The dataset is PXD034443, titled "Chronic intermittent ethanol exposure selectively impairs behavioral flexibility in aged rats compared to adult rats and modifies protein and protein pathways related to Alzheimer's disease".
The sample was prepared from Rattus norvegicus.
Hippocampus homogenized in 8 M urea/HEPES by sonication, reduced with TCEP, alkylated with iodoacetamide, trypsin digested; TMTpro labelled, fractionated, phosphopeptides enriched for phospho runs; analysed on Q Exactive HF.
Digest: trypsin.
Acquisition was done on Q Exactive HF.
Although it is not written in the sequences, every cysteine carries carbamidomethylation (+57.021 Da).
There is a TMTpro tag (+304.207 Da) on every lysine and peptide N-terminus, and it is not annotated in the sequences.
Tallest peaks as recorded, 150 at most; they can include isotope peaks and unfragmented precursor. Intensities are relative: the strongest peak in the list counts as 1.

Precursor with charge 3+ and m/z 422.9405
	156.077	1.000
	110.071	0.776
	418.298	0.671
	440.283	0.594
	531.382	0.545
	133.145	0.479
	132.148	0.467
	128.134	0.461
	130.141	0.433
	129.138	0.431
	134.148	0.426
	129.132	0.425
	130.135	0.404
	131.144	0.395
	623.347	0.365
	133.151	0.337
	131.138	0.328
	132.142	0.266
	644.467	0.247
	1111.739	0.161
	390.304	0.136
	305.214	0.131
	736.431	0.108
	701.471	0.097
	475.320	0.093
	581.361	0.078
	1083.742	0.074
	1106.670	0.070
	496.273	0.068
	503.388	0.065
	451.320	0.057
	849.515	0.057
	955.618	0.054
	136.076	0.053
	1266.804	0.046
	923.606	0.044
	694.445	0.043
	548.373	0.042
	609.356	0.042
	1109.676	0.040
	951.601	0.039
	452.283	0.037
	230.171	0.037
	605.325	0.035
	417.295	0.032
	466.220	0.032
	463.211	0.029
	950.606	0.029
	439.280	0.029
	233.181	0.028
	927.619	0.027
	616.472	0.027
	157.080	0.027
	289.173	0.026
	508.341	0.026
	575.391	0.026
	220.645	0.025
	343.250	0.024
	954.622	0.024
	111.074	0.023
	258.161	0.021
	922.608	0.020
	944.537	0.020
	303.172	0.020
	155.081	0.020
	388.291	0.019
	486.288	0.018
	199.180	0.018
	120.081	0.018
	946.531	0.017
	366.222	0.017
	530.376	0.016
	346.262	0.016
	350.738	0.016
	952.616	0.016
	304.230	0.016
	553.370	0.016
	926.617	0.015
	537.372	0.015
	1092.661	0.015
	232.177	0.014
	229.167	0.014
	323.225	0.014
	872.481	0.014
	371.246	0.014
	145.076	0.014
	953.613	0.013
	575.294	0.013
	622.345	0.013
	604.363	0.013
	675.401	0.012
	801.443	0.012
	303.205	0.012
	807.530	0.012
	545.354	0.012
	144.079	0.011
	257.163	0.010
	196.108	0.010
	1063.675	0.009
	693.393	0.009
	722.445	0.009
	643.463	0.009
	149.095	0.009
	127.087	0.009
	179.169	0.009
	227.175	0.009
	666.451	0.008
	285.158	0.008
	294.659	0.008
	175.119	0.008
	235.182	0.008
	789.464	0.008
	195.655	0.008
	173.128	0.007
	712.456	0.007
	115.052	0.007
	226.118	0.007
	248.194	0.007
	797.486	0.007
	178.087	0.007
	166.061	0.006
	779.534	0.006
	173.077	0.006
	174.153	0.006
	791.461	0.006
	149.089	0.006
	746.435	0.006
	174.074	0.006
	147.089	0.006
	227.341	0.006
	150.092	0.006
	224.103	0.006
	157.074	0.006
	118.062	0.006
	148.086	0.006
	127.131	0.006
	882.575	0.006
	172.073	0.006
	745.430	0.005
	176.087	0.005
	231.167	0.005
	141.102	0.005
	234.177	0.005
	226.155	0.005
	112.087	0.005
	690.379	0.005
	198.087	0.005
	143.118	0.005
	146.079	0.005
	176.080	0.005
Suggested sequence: no peptide assigned
Neutral mass: 1265.800 Da